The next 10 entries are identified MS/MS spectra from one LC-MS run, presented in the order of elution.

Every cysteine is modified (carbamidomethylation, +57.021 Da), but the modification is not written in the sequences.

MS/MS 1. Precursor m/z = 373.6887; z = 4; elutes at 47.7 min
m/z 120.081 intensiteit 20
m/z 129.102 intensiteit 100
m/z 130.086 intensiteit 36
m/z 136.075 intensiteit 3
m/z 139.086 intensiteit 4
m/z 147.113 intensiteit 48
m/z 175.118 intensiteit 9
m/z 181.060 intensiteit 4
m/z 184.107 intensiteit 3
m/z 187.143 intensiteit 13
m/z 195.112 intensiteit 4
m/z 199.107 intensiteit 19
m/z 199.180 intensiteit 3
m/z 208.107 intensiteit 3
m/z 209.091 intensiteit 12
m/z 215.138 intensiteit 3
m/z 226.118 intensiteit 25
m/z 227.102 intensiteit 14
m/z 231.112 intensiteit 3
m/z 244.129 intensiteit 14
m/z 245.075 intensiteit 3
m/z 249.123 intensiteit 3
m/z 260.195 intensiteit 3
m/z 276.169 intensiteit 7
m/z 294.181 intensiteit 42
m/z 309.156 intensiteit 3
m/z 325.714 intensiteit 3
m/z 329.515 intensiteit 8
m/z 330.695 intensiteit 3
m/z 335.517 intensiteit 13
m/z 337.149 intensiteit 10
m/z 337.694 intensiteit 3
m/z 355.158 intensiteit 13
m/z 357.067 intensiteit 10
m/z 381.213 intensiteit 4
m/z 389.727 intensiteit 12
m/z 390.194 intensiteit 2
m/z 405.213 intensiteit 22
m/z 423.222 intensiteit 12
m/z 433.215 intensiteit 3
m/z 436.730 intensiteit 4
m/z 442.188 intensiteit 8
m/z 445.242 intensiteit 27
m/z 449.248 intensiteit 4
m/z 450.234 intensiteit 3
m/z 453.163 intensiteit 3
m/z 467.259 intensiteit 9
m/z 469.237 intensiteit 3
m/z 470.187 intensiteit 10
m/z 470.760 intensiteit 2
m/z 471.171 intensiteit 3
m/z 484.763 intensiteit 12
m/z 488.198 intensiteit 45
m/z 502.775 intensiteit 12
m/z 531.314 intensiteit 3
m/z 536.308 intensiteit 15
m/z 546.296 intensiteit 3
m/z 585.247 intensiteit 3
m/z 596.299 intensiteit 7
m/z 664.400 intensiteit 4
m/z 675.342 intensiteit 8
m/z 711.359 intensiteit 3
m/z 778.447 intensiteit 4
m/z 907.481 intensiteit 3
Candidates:
1) KDEDPENKIEFK, probability 99%
Theoretical neutral mass: 1490.7253 Da
Intensity explained: 72%
Bond coverage: 9 of 11
Protein match: Protein Red (Ik, Q9Z1M8)
What each peak is:
147.11,y1
294.18,y2
423.22,y3
536.31,y4
664.40,y5
778.45,y6
389.73,y6^2
907.48,y7
502.78,y8^2
335.52,y8^3
244.13,b2
488.20,b4
585.25,b5
129.10,y1-H2O
130.09,y1-NH3
276.17,y2-H2O
405.21,y3-H2O
381.21,y6-NH3^2
445.24,y7-H2O^2
226.12,b2-H2O
227.10,b2-NH3
355.16,b3-H2O
470.19,b4-H2O
471.17,b4-NH3
245.08,internal DE
469.24,internal PENK
120.08,imm F

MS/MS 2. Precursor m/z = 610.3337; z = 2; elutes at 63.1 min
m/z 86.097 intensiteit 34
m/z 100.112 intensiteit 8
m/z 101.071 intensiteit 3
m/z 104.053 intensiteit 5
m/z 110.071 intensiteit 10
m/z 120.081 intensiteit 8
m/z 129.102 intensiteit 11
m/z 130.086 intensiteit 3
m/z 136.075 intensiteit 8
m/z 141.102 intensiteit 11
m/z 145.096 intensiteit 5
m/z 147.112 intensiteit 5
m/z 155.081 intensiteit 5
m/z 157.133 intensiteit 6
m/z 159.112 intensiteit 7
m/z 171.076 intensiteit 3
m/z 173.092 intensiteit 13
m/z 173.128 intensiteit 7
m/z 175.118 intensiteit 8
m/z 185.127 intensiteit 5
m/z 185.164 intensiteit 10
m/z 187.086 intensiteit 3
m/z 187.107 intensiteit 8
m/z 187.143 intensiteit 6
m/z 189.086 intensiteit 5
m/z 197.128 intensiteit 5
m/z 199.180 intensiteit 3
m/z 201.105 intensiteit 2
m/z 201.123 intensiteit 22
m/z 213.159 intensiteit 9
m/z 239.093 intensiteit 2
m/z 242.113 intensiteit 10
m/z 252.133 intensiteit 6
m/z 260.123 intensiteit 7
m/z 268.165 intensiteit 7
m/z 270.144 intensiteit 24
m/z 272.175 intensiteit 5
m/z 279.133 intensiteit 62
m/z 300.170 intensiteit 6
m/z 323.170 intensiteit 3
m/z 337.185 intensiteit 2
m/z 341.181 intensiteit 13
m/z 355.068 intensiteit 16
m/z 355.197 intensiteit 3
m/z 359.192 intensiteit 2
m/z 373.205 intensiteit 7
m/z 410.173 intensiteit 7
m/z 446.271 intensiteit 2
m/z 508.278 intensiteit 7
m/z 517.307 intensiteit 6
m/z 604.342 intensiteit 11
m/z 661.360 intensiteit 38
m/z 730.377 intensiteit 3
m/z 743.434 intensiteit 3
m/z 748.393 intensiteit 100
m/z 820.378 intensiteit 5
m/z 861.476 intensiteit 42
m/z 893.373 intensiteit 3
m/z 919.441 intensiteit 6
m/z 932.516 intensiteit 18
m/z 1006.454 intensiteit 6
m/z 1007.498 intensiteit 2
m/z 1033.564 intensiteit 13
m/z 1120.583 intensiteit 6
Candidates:
1) VSTALSGSALTGR, probability 99%
Theoretical neutral mass: 1218.6568 Da
Intensity explained: 63%
Bond coverage: 10 of 12
Protein match: GATOR2 complex protein WDR24 (Wdr24, Q8CFJ9)
What each peak is:
175.12,y1
446.27,y4
517.31,y5
604.34,y6
661.36,y7
748.39,y8
861.48,y9
932.52,y10
1033.56,y11
1120.58,y12
187.11,b2
359.19,b4
730.38,y8-H2O
508.28,y11-H2O^2
270.14,b3-H2O
341.18,b4-H2O
159.11,a2
145.10,internal TA-CO
155.08,internal TA-H2O
157.13,internal AL-CO
171.08,internal ST-H2O
173.09,internal TA
173.13,internal LS-CO
185.13,internal AL
189.09,internal ST
201.12,internal LS
242.11,internal STA-H2O
260.12,internal STA
373.21,internal STAL
86.10,imm L/I

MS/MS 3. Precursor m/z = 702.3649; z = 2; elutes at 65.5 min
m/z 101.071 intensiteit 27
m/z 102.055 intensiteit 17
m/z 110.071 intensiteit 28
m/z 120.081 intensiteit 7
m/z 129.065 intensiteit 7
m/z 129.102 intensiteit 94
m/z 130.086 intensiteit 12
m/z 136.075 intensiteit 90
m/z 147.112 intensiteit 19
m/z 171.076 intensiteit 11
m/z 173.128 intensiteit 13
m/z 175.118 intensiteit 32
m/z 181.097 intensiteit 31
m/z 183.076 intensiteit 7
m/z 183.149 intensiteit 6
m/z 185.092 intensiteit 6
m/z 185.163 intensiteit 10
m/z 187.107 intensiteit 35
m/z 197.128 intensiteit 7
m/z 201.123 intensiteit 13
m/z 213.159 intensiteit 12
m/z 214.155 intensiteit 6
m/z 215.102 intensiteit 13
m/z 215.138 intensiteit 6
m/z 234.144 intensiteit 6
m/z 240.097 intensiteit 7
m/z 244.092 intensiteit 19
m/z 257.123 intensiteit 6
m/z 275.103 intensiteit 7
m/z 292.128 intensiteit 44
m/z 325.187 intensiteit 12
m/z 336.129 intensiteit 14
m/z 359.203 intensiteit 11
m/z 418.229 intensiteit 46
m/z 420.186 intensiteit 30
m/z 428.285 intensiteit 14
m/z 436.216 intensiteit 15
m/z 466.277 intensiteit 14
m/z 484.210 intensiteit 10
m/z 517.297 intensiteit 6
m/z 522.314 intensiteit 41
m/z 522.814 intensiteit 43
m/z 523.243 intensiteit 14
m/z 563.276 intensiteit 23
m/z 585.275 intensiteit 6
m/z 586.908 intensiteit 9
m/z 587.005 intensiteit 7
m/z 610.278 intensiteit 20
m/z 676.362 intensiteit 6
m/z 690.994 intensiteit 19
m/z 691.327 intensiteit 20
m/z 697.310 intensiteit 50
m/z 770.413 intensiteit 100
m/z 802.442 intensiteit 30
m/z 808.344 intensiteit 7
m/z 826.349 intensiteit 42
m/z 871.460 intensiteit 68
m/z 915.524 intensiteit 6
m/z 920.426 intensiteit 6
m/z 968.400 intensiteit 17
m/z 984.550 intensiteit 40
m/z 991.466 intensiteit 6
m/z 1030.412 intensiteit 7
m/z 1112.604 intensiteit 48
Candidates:
1) YQQITPSINPSR, probability 98%
Theoretical neutral mass: 1402.7205 Da
Intensity explained: 36%
Bond coverage: 6 of 11
Protein match: Mitogen-activated protein kinase kinase kinase 20 (Map3k20, Q9ESL4)
What each peak is:
175.12,y1
359.20,y3
770.41,y7
871.46,y8
984.55,y9
1112.60,y10
292.13,b2
420.19,b3
275.10,b2-NH3
325.19,internal INP
101.07,imm Q
136.08,imm Y

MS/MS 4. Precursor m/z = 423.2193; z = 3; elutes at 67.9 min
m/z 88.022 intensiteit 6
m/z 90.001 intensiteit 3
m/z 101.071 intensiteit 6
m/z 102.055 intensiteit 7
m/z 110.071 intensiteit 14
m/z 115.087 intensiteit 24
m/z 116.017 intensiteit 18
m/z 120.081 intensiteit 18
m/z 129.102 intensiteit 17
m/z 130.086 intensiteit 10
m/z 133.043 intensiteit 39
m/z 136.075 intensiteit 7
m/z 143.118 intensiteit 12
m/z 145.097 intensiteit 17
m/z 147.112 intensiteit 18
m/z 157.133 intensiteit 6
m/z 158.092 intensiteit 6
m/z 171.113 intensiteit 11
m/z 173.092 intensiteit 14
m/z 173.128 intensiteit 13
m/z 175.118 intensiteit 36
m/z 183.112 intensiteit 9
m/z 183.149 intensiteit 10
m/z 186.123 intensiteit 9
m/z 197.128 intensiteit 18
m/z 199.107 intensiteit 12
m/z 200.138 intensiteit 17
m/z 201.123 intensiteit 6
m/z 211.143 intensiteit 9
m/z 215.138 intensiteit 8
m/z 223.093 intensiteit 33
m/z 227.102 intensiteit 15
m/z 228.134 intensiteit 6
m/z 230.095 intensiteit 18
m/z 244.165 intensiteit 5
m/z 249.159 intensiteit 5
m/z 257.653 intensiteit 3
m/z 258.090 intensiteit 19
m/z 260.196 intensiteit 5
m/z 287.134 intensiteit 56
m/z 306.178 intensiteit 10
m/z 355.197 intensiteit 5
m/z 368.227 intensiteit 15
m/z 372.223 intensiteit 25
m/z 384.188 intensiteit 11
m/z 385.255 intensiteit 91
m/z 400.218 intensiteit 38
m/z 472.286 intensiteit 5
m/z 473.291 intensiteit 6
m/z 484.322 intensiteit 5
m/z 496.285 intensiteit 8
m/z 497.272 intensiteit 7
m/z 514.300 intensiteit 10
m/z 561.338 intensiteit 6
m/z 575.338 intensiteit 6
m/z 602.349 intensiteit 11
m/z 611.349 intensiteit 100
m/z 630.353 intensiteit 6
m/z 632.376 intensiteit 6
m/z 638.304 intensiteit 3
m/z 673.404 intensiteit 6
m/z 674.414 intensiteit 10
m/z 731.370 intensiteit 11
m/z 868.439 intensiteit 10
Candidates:
1) TANIPCPEPIR, probability 99%
Theoretical neutral mass: 1266.6391 Da
Intensity explained: 61%
Bond coverage: 8 of 10
Protein match: Serine/threonine-protein kinase RIO1 (Riok1, Q922Q2)
What each peak is:
175.12,y1
385.26,y3
514.30,y4
257.65,y4^2
611.35,y5
306.18,y5^2
868.44,y7
173.09,b2
287.13,b3
400.22,b4
497.27,b5
158.09,y1-NH3
368.23,y3-NH3
496.29,y4-H2O
145.10,a2
372.22,a4
183.15,internal IP-CO
199.11,internal PE-CO
200.14,internal NI-CO
211.14,internal IP
227.10,internal PE
228.13,internal NI
230.10,internal PC-CO
258.09,internal PC
102.06,imm E
133.04,imm C(cam)

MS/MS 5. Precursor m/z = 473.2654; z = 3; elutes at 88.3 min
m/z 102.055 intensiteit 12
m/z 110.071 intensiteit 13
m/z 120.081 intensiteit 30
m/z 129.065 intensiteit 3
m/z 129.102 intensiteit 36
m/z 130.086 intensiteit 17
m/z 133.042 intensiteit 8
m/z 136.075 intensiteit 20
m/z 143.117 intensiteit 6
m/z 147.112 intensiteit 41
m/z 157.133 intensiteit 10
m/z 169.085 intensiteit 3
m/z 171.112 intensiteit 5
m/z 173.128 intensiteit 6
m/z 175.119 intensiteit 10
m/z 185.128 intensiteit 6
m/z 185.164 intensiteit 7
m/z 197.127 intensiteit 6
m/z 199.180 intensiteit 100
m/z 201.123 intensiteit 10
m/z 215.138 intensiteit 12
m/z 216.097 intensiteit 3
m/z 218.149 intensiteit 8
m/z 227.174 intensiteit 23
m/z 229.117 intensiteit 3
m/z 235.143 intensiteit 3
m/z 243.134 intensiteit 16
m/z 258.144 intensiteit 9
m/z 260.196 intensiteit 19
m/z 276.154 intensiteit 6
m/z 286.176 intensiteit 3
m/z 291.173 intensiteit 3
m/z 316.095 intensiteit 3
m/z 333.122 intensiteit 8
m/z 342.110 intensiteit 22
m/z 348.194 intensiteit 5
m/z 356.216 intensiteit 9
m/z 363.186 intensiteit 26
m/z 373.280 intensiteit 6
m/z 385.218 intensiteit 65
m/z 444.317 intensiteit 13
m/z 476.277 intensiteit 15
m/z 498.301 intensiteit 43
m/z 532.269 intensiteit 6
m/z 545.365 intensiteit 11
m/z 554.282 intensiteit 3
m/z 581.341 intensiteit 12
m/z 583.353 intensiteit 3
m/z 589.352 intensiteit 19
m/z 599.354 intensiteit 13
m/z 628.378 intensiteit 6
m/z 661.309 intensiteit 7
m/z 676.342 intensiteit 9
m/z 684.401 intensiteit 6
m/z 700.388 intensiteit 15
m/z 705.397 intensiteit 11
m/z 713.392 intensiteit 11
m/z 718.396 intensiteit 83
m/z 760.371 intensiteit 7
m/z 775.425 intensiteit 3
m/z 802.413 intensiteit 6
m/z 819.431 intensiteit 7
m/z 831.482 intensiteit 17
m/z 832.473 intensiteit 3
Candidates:
1) RLDLTNCTAILK, probability 99%
Theoretical neutral mass: 1416.7759 Da
Intensity explained: 36%
Bond coverage: 9 of 11
What each peak is:
147.11,y1
260.20,y2
373.28,y3
444.32,y4
545.37,y5
705.40,y6
819.43,y7
385.22,b3
498.30,b4
599.35,b5
713.39,b6
129.10,y1-H2O
130.09,y1-NH3
802.41,y7-NH3
581.34,b5-H2O
291.17,b5-H2O^2
348.19,b6-H2O^2
286.18,internal TAI
333.12,internal CTA
133.04,imm C(cam)
Apparently also in the isolation window: LIEILSEK [z=2] - b2 227.17, y2 276.15, b3 356.22, y3 363.19, y5 589.35, y6 718.40, y7 831.48

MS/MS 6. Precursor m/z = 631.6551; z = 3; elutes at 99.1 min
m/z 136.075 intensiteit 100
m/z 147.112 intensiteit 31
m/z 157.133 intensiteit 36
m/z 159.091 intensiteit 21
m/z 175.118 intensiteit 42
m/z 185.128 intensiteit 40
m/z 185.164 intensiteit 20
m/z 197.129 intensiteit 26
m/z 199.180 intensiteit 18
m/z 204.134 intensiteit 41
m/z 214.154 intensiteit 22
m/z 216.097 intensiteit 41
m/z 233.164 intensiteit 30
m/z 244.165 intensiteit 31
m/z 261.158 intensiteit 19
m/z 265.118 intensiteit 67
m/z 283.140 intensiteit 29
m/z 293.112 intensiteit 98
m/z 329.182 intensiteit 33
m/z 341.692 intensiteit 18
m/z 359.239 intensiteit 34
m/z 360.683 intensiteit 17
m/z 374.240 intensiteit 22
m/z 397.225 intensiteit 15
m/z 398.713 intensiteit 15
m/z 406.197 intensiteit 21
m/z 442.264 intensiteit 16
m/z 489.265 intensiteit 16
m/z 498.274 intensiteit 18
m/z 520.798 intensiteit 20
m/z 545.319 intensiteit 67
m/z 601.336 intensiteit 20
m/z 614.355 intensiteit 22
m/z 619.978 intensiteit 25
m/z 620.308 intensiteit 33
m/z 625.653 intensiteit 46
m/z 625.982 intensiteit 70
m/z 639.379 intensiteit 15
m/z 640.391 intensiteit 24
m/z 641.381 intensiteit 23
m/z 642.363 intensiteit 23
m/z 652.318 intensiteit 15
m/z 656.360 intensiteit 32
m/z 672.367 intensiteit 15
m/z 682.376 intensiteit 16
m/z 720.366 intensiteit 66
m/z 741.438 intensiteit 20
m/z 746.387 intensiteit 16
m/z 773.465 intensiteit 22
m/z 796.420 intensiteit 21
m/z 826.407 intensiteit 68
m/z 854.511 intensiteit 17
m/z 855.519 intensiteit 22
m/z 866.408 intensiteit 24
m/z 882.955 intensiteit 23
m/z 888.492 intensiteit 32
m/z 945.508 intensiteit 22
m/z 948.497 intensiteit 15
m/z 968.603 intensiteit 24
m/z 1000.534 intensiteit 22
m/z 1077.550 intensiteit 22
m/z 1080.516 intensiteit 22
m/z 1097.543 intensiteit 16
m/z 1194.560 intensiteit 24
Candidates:
1) QLCLRPDVDNHWALR, probability 99%
Theoretical neutral mass: 1891.9475 Da
Intensity explained: 28%
Bond coverage: 8 of 14
Protein match: Transcription initiation factor TFIID subunit 6 (Taf6, Q62311)
What each peak is:
175.12,y1
359.24,y3
545.32,y4
682.38,y5
341.69,y5^2
796.42,y6
398.71,y6^2
746.39,y12^2
826.41,y13^2
882.96,y14^2
1097.54,b9
1080.52,b9-NH3
1194.56,b10-NH3
214.15,a2
625.65,prec-H2O^3
625.98,prec-NH3^3
159.09,imm W

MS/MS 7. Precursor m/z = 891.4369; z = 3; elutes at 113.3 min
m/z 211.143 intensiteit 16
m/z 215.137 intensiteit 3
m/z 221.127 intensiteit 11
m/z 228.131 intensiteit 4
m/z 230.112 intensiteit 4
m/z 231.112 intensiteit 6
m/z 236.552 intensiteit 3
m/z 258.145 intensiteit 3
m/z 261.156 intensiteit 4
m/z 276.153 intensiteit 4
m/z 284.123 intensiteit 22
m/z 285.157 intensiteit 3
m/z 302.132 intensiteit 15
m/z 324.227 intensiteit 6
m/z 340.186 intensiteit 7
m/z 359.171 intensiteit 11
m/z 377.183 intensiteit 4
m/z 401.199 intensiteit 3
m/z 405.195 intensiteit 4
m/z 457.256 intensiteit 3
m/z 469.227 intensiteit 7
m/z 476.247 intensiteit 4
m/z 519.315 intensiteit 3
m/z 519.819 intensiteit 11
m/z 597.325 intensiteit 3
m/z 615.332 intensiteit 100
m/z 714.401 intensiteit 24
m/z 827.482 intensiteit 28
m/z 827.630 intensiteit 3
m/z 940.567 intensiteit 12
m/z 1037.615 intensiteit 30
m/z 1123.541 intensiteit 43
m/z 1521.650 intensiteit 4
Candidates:
1) FTQVDDNKEEEGENPLLVPLEEK, probability 90%
Theoretical neutral mass: 2671.2865 Da
Intensity explained: 71%
Bond coverage: 9 of 22
Protein match: pre-rRNA 2'-O-ribose RNA methyltransferase FTSJ3 (Ftsj3, Q9DBE9)
What each peak is:
276.15,y2
405.20,y3
615.33,y5
714.40,y6
827.48,y7
940.57,y8
1037.62,y9
519.32,y9^2
377.18,b3
476.25,b4
258.15,y2-H2O
597.33,y5-H2O
231.11,b2-H2O
359.17,b3-H2O
221.13,a2
211.14,internal PL
228.13,internal QV
230.11,internal TQ
324.23,internal PLL
340.19,internal PLE
469.23,internal PLEE

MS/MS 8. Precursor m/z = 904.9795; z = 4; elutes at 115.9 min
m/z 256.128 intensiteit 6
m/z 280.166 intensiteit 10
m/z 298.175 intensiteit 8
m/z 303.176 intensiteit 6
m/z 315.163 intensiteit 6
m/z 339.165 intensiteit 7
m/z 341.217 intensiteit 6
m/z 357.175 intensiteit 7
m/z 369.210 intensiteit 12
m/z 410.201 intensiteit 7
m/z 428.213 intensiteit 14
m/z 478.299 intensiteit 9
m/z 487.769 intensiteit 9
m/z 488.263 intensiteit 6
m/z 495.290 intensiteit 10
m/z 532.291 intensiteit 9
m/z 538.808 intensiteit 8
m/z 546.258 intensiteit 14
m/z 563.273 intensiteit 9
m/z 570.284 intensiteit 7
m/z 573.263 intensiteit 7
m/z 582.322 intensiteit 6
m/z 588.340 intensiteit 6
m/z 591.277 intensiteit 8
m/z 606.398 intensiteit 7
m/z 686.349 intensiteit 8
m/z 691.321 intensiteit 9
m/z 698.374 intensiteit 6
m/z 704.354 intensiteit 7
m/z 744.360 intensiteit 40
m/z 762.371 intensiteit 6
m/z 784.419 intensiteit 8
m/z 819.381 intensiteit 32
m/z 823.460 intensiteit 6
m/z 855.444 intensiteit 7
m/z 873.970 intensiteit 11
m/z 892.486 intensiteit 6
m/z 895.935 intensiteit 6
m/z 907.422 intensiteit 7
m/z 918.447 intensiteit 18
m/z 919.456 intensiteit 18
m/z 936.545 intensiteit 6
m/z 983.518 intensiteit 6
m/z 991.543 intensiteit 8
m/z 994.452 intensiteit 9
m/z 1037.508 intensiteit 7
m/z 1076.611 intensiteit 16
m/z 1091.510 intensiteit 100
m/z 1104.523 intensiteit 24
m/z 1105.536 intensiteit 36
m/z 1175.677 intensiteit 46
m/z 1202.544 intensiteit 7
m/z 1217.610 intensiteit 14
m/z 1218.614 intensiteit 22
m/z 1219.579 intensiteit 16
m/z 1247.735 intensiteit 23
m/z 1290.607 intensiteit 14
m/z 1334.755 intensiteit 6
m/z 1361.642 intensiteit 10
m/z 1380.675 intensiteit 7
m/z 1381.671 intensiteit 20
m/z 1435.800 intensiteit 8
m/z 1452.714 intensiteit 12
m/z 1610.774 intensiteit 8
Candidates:
1) LAADGAAKPPLAVPTVAPGLATTTAAAQPSYPSQEQR, probability 90%
Theoretical neutral mass: 3615.8897 Da
Intensity explained: 47%
Bond coverage: 15 of 36
Protein match: LIM domain-containing protein 1 (Limd1, Q9QXD8)
What each peak is:
303.18,y2
744.36,y6
907.42,y7
994.45,y8
1091.51,y9
546.26,y9^2
1219.58,y10
1290.61,y11
1361.64,y12
1037.51,y20^2
428.21,b5
570.28,b7
698.37,b8
892.49,b10
1076.61,b12
538.81,b12^2
1175.68,b13
588.34,b13^2
1202.54,y10-NH3
410.20,b5-H2O
280.17,internal VPT-H2O
298.18,internal VPT
315.16,internal TAAA
369.21,internal AVPT
478.30,internal PPLAV

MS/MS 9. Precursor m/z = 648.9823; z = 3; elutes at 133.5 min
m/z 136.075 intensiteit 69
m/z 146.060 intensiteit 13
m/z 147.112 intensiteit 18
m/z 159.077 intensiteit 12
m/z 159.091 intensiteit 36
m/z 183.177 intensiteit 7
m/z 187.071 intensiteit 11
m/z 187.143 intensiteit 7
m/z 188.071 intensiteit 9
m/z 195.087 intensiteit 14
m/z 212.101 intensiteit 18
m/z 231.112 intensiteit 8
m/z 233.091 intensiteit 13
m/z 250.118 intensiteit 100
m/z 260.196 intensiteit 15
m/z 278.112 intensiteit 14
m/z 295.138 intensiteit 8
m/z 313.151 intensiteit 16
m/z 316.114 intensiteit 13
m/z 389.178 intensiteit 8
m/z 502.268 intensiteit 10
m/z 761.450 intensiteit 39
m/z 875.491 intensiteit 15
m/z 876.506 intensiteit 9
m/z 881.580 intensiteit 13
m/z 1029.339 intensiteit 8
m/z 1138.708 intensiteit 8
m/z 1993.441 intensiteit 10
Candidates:
1) NYPNTFWM[+15.9949]NPQYLIK, probability 90%
Theoretical neutral mass: 1943.9240 Da
Intensity explained: 70%
Bond coverage: 6 of 14
What each peak is:
147.11,y1
260.20,y2
187.14,y3^2
761.45,y6
875.49,y7
278.11,b2
250.12,a2
212.10,internal PN
295.14,internal PNT-H2O
313.15,internal PNT
389.18,internal PQY
136.08,imm Y
159.09,imm W

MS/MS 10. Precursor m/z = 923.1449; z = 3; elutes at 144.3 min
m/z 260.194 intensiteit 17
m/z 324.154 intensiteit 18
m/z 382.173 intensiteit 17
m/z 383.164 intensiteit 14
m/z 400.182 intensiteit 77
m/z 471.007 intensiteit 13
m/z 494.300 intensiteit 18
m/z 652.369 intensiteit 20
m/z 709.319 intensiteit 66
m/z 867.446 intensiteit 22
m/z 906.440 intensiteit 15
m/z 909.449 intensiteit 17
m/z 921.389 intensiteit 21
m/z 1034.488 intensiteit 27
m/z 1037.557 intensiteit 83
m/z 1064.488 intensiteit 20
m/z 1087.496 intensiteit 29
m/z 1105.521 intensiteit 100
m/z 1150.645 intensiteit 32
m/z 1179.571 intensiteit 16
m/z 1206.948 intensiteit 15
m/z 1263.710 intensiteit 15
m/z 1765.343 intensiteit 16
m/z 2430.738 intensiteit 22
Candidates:
1) QEAGPPEPDLAPSSQLLLGSQGTSFLK, probability 90%
Theoretical neutral mass: 2766.4076 Da
Intensity explained: 76%
Bond coverage: 11 of 26
Protein match: Myocardin-related transcription factor A (Mrtfa, Q8K4J6)
What each peak is:
260.19,y2
494.30,y4
652.37,y6
867.45,y8
1037.56,y10
1150.65,y11
1263.71,y12
709.32,b7
921.39,b9
1034.49,b10
1105.52,b11
1087.50,b11-H2O
324.15,internal PPE
400.18,internal PSSQ

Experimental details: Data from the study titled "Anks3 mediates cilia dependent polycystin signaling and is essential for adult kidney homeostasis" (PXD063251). The sample material stems from Mus musculus. Sample conditions: strain: Pkd1 flox/flox; Pax8rtTA; TetOCre; material: primary kidney cell culture; extract: anti-Anks3 immunoprecipitate, 75 kDa gel band. Peptides were produced with trypsin as the protease. Run on Q Exactive Plus.